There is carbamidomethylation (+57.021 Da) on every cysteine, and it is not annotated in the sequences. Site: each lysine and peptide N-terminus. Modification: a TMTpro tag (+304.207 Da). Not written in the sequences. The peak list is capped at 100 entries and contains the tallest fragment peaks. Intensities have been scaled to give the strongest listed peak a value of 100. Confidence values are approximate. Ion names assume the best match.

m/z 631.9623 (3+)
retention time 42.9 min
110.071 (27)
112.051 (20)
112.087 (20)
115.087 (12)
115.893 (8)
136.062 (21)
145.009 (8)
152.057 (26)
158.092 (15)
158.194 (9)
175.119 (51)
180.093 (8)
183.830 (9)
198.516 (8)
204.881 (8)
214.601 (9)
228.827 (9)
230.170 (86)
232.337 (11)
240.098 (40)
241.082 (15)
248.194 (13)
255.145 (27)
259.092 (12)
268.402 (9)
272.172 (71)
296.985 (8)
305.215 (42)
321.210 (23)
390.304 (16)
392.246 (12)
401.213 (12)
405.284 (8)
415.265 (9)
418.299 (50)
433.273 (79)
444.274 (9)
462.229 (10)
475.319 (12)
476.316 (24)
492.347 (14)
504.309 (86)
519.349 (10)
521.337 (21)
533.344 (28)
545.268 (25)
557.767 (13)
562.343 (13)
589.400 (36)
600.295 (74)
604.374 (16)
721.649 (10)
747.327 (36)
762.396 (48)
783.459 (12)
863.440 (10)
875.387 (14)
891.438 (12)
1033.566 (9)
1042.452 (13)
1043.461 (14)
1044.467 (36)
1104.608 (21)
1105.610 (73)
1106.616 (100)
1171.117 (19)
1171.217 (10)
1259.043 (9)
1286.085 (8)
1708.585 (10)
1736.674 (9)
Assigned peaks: y1 = 175.119; y2 = 272.172; y3 = 401.213; y5 = 545.268; y7 = 747.327; y8 = 875.387; b2 = 433.273; b3 = 504.309; b5 = 762.396; b6 = 891.438; y1-17 = 158.092; y2-17 = 255.145; b2-18 = 415.265; a3 = 476.316; a6 = 863.440; imm. R-17 = 112.087; whole tag = 305.215
Best candidate: GAAEEEQQDSGSEPR (99%)
Modified residues: only the fixed ones | Chemical formula: C69[13C]7H121N21[15N]2O33 | Calculated mass: 1892.8673 Da | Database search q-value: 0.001 | Measured neutral mass: 1892.865 Da

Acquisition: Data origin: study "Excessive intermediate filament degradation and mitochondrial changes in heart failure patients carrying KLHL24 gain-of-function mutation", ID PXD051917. The material is from Homo sapiens. Proteolytic enzyme: trypsin. The instrument in this experiment was Orbitrap Exploris 480; ions were fragmented by HCD.